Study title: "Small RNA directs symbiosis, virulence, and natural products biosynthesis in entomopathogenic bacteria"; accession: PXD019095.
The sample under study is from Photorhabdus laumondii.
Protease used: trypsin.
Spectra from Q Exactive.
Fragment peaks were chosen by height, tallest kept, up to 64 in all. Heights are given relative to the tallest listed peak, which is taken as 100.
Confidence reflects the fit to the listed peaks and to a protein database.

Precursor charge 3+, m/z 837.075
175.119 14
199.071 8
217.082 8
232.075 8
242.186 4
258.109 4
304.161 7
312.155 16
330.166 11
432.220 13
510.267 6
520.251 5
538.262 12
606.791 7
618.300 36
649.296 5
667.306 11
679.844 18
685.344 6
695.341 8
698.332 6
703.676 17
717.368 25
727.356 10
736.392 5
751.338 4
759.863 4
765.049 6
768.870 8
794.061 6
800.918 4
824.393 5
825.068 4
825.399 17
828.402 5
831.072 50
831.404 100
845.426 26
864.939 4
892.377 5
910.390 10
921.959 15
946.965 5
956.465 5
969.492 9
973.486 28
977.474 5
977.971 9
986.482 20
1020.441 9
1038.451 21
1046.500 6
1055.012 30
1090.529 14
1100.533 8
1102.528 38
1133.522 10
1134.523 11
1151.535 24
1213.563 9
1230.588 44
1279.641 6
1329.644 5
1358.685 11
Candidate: ESLAHENEQLKQEQQVWQER - 99%
Modifications: none
Chemical formula: C106H165N33O38
Matched intensity: 89%
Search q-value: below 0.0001
Measured neutral mass: 2508.203 Da
Residues whose order the peaks leave open: none
Matched peaks: precursor-NH3³⁺ 831.404, precursor-H2O³⁺ 831.072, y9 1230.588, y8 1102.528, y4 618.300, y16²⁺ 1055.012, y7 973.486, y6 845.426, y5 717.368, b10 1151.535, b9 1038.451, y15²⁺ 986.482, y10²⁺ 679.844, b3-H2O 312.155, y14²⁺ 921.959, y1 175.119, y17²⁺ 1090.529, y3 432.220, b5 538.262, b3 330.166, y10 1358.685, b6 667.306, b10-H2O+i 1134.523, b10-H2O 1133.522, y17³⁺ 727.356, b8 910.390, b9-H2O 1020.441, y15-NH3²⁺ 977.971, y9-NH3 1213.563, b2 217.082, b13²⁺ 768.870, b2-H2O 199.071, b12-H2O²⁺ 695.341, y9-H2O²⁺ 606.791, y2 304.161, y18³⁺ 765.049, y16-NH3²⁺ 1046.500, y19³⁺ 794.061, a5 510.267, y15-H2O²⁺ 977.474, b6-H2O 649.296, y11²⁺ 736.392, y6-NH3 828.402, b14-NH3²⁺ 824.393, b5-H2O 520.251, b8-H2O 892.377, y7-NH3 956.465, b13-H2O²⁺ 759.863, int LK 242.186, y13²⁺ 864.939, int EQ 258.109